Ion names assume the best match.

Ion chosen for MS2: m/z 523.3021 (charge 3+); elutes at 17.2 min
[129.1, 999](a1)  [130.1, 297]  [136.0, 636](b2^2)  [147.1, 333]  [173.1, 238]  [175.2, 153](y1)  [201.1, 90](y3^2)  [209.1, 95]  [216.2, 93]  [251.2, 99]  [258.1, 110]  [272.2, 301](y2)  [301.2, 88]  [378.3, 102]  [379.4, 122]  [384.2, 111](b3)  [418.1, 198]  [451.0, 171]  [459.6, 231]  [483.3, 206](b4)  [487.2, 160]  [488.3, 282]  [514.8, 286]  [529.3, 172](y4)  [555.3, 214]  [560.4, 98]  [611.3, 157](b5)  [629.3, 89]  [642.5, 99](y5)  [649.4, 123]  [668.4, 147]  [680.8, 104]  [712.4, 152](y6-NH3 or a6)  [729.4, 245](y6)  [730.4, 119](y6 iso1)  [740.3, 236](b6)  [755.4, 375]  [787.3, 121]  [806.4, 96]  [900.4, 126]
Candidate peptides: {"RNLVQEVSLKEPR": "99%"}
Modifications: none
Calculated mass: 1566.8842 Da
Precursor mass error: +0.2 ppm
Share of listed intensity explained: 46%

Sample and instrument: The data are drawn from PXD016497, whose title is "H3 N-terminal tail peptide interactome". The specimen is from Xenopus laevis. Experimental condition: material: egg extract; extract: biotinylated H3.3 N-terminal tail peptide pull-down, streptavidin beads. The peptides result from digestion with trypsin. MS/MS on Orbitrap Fusion, fragmentation by HCD. Fragment masses are of low resolution, good to about 0.5 m/z.